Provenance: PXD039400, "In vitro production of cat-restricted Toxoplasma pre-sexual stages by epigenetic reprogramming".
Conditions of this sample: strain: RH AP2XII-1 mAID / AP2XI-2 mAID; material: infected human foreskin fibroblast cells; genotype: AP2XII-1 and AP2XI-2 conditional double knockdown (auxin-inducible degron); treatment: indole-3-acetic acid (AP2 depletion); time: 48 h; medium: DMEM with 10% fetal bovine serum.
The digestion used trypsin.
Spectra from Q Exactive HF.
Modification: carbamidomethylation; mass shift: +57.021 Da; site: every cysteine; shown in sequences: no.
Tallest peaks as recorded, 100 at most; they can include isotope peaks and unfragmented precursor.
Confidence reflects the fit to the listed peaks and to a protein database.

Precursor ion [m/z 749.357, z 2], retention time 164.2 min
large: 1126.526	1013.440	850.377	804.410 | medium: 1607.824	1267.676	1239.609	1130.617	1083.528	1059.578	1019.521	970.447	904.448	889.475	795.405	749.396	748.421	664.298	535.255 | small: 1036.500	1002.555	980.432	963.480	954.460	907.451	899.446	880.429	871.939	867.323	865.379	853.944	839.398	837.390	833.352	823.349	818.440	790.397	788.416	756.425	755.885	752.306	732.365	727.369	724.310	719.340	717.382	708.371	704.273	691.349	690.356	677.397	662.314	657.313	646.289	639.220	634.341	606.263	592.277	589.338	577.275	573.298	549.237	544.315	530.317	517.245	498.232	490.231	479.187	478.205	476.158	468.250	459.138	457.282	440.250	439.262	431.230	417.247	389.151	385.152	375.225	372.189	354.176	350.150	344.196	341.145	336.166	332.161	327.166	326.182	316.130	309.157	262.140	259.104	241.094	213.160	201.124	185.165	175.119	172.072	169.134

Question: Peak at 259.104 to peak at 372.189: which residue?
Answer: For a gap of 113.085, the match is leucine or isoleucine (L/I), with residue mass 113.084.

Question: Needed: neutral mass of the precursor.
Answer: It comes to 1496.699 Da, via (m/z − 1.00728) × 2.

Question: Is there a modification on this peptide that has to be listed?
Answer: No, nothing to report.

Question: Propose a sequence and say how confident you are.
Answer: GNSILYWECLDK
Conf.: firm

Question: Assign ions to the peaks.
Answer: b2 = 172.072; int SI = 201.124; b3-H2O = 241.094; b3 = 259.104; y2 = 262.140; int WE = 316.130; a4 = 344.196; int YW = 350.150; b4-H2O = 354.176; b4 = 372.189; y3 = 375.225; int CLD = 389.151; b5-NH3 = 468.250; int WEC = 476.158; y4-H2O = 517.245; y4 = 535.255; int LYWE = 592.277; int YWEC = 639.220; y5-H2O = 646.289; y5 = 664.298; y6-NH3 = 833.352; y6 = 850.377; y7 = 1013.440; y8 = 1126.526; y9 = 1239.609

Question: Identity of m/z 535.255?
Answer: It is y4 at m/z 535.255: the last 4 residues (CLDK), charge 1+.

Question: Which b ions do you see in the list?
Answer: b2, b3 and b4.

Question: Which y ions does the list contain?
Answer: y2, y3, y4, y5, y6, y7, y8 and y9.

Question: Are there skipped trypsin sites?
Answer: Zero missed sites.